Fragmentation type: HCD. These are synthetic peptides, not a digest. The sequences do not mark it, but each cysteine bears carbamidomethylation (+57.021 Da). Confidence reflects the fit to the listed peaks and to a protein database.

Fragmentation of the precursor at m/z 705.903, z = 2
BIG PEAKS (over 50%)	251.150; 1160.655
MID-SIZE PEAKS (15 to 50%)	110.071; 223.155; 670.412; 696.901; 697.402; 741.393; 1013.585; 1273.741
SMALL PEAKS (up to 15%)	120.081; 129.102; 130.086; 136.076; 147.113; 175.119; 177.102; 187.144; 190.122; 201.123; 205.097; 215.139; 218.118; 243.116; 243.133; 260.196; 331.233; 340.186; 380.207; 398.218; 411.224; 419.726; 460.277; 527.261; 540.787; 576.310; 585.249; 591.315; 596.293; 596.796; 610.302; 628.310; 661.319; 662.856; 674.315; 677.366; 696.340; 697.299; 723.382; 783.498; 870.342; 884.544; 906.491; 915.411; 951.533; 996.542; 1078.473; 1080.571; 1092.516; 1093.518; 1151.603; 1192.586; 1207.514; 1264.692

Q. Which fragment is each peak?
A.
110.071 H immonium
120.081 F immonium
129.102 y1-H2O
130.086 y1-NH3
147.113 y1
187.144 internal TL-CO
215.139 internal TL
223.155 a2
243.133 internal IE
251.150 b2
260.196 y2
331.233 y3
340.186 internal PIE
380.207 b3-H2O
398.218 b3
411.224 internal PIEA
419.726 b7²⁺
460.277 y4
527.261 b4
540.787 b9²⁺
576.310 b10²⁺
610.302 b5-H2O
628.310 b5
670.412 y6
696.901 prec-H2O²⁺
697.402 prec-H2O²⁺ M+1
723.382 b6-H2O
741.393 b6
783.498 y7
884.544 y8
951.533 b8
1013.585 y9
1080.571 b9
1151.603 b10
1160.655 y10
1264.692 b11
1273.741 y11

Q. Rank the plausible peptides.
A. HLFETLPIEALK
How sure: high

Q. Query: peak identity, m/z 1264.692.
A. Assignment for m/z 1264.692: b11, i.e. the first 11 residues (HLFETLPIEAL), charge 1+.

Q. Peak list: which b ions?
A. b2, b3, b4, b5, b6, b7, b8, b9, b10 and b11.

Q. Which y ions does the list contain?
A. y1, y2, y3, y4, y6, y7, y8, y9, y10 and y11.